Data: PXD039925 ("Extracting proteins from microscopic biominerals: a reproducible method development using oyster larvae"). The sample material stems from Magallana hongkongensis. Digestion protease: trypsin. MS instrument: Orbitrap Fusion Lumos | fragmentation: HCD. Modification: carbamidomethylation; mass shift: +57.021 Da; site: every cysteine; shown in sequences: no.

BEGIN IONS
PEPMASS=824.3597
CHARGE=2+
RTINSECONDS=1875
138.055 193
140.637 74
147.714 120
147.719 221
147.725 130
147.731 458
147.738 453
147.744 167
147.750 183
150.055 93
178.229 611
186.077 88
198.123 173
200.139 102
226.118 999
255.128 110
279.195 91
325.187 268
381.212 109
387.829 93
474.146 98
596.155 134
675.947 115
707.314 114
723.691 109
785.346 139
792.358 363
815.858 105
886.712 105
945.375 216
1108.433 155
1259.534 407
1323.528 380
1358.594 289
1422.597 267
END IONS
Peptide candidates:
1) PQVSQYCAGMESYK [90%]
Modified residues: only the fixed ones
Calculated mass: 1646.7069 Da
Matched intensity: 34%
Neutral mass: 1646.705 Da
Cleavage: one end was not made by the enzyme
Order not shown by the fragments: P1-Q2, S4-Q5, A8-K14
Annotated peaks:
a2 198.123
b2 226.118
b3 325.187
y7 785.346
y8 945.375
y9 1108.433
y11 1323.528
y12 1422.597